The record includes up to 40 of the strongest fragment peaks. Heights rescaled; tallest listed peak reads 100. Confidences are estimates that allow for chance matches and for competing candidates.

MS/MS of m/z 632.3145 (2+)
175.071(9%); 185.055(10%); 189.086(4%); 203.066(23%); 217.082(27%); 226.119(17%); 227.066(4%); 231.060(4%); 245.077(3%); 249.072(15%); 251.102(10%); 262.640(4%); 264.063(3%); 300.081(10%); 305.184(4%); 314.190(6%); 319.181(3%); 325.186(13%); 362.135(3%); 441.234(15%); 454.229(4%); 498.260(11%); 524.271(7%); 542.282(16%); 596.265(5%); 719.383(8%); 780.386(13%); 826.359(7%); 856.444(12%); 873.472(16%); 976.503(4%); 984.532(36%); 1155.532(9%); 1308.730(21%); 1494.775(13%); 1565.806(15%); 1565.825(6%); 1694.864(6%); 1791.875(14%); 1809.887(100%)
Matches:
- TDAPVALYGNDK (0.90)
Modifications: none | Formula: C55H86N14O20 | Calculated mass: 1262.6143 Da | Error: +0.1 ppm | Bond coverage: 4 of 11 | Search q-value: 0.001
Peak annotations:
175.071(9%) [?]; 185.055(10%) [?]; 189.086(4%) [a2]; 203.066(23%) [?]; 217.082(27%) [b2]; 226.119(17%) [?]; 227.066(4%) [?]; 231.060(4%) [?]; 245.077(3%) [?]; 249.072(15%) [?]; 251.102(10%) [?]; 262.640(4%) [?]; 264.063(3%) [?]; 300.081(10%) [?]; 305.184(4%) [?]; 314.190(6%) [?]; 319.181(3%) [?]; 325.186(13%) [?]; 362.135(3%) [?]; 441.234(15%) [?]; 454.229(4%) [?]; 498.260(11%) [?]; 524.271(7%) [y10^2]; 542.282(16%) [?]; 596.265(5%) [y5]; 719.383(8%) [?]; 780.386(13%) [y7]; 826.359(7%) [?]; 856.444(12%) [?]; 873.472(16%) [?]; 976.503(4%) [y9]; 984.532(36%) [?]; 1155.532(9%) [?]; 1308.730(21%) [?]; 1494.775(13%) [?]; 1565.806(15%) [?]; 1565.825(6%) [?]; 1694.864(6%) [?]; 1791.875(14%) [?]; 1809.887(100%) [?]

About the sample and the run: Sample conditions: organism: Bacillus sp. Proteolysis: trypsin.